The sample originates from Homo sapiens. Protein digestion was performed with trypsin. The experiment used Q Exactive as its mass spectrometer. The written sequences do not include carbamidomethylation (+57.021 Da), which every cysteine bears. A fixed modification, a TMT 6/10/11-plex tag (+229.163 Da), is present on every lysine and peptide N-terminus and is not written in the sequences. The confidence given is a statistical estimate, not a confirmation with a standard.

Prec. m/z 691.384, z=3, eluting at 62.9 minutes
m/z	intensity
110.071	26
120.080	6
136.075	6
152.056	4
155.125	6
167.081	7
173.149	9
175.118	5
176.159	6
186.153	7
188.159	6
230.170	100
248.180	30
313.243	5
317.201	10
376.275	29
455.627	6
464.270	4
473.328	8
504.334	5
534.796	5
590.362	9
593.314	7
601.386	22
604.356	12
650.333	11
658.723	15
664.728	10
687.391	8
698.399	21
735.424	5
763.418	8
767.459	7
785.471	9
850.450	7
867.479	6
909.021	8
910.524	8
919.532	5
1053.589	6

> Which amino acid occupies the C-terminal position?
Residue: lysine (K).

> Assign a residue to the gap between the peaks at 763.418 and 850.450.
The gap amounts to 87.032; the matching residue is serine (S) at residue mass 87.032.

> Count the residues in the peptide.
12 residues.

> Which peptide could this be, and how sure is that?
1. SFEGLSKPS[Phospho]PQK | 98%

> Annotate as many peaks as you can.
120.08 [imm. F] | 230.17 [cleaved tag] | 317.20 [b1] | 376.28 [y1] | 464.27 [b2] | 504.33 [y2] | 593.31 [b3] | 601.39 [y3] | 604.36 [b7(2+)] | 650.33 [b4] | 658.72 [p-H3PO4(3+)] | 687.39 [b9-H3PO4(2+)] | 735.42 [a5] | 763.42 [b5] | 767.46 [y5-H3PO4] | 850.45 [b6]

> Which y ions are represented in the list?
y1, y2 and y3.

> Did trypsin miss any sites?
None.

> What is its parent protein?
TOG array regulator of axonemal microtubules protein 1 (TOGARAM1, Q9Y4F4), residues 855 to 866.